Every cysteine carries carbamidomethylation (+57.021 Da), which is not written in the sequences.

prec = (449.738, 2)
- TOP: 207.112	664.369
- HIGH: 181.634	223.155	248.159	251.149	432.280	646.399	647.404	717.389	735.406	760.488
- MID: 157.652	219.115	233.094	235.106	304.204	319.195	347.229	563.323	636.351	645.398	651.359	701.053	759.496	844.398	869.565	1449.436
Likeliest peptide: YATMLATK (confidence 0.99)
PTMs: none; Monoisotopic mass: 897.4630 Da; Explained intensity: 49%; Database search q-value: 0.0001; Protein: Phosphoenolpyruvate carboxykinase (ATP) (PCK1, P10963); Position in protein: 424-431; Species: Saccharomyces cerevisiae; Observed mass: 897.461 Da; Order taken from the database: T7-K8
Peak assignments:
  207.11 a2+
  233.09 TM internal
  235.11 b2+
  248.16 y2+
  319.20 y3+
  432.28 y4+
  563.32 y5+
  664.37 y6+
  717.39 y7-H2O+
  735.41 y7+

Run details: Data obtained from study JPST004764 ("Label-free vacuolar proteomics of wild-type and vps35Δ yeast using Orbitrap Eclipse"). This sample is of Saccharomyces cerevisiae origin. Recorded for this sample: strain: BY4741; material: isolated vacuoles; genotype: vps35 deletion; time: stationary phase. Proteins were subjected to digestion with trypsin. The peptide ions were fragmented by HCD; the mass spectrometer was Orbitrap Eclipse.